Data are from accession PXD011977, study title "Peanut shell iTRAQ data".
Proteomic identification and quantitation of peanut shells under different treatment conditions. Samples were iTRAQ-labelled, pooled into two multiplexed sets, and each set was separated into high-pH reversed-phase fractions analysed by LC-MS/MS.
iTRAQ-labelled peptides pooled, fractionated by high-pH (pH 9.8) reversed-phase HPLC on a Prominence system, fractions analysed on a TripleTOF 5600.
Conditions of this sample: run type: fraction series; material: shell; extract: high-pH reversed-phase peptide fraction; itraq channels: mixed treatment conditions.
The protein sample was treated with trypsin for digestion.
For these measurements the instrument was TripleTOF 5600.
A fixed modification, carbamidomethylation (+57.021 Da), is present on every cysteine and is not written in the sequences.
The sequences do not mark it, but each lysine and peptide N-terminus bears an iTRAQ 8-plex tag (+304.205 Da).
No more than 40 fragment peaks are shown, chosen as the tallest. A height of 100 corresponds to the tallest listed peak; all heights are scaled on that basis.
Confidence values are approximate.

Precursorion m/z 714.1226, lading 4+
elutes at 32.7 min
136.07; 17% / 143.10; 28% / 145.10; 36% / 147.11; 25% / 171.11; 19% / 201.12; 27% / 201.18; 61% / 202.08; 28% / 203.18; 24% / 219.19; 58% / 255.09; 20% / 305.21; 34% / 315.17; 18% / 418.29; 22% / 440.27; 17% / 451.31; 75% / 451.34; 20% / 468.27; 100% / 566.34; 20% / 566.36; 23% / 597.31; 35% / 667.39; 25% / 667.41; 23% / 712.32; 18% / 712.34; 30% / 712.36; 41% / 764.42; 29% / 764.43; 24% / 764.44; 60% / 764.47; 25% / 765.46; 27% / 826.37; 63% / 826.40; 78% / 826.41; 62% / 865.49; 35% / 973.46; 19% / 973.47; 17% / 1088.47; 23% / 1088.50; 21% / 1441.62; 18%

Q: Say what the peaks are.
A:
| m/z | ion |
|---|---|
| 136.07 | immonium Y |
| 305.21 | cleaved tag |
| 315.17 | int. SNL |
| 440.27 | a1 |
| 451.31 | y1 |
| 468.27 | b1 |
| 566.34 | y2 |
| 597.31 | b2 |
| 667.39 | y3 |
| 712.34 | b3 |
| 764.44 | y4 |
| 826.37 | b4 |
| 865.49 | y5 |
| 973.46 | b5 |
| 1088.47 | b6 |

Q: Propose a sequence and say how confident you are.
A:
1. YEDNFDSTSNLVVTVTPTDK (confidence 99%)

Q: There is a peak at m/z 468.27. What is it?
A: Assignment for m/z 468.27: b1, i.e. the first residue (Y), charge 1+.

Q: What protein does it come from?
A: 23 kDa subunit of oxygen evolving system of photosystem II (Ahy_A07g031437, A0A445C3V2), residues 122 to 141 (shared; other genes: 1).

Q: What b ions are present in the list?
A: b1, b2, b3, b4, b5 and b6.